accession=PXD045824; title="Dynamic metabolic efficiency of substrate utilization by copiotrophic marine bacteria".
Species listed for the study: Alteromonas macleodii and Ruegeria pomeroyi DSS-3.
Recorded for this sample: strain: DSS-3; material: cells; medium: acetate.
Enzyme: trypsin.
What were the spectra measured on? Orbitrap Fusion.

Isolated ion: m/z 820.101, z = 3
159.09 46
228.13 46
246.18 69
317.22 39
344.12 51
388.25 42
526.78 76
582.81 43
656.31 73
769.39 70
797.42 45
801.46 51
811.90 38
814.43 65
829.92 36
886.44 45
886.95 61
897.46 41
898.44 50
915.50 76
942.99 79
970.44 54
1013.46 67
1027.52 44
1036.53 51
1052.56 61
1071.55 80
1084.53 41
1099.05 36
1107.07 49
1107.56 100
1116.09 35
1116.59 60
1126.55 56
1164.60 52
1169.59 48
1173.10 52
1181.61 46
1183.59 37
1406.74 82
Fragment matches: y2 +VK = 246.18 | y3 +A = 317.22 | y4 +A = 388.25 | y8 = 801.46 | y9 +N = 915.50 | y10 +H = 1052.56 | y10(2+) = 526.78 | y11 +E = 1181.61 | y21(2+) = 1116.09 | y22(2+) +N = 1173.10 | b2 +IN = 228.13 | b7 = 797.42 | b11 = 1164.60 | b11(2+) = 582.81 | b13 +LE = 1406.74 | b17(2+) = 886.44 | b18(2+) +L = 942.99 | b20(2+) +WA = 1071.55 | b21(2+) +A = 1107.07 | y21-NH3(2+) = 1107.56 | b19-NH3(2+) = 1027.52 | prec-NH3(3+) = 814.43 | Imm-W = 159.09 | b17(2+) 13C = 886.95 | y21(2+) 13C = 1116.59
Proposed peptide: INGNEIRPGNVLEHNGGLWAAVK, 99%
Mods: none
Formula: C108H172N34O32
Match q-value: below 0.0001
Protein match: Elongation factor P (efp, Q5LU15)
Neutral mass: 2457.281 Da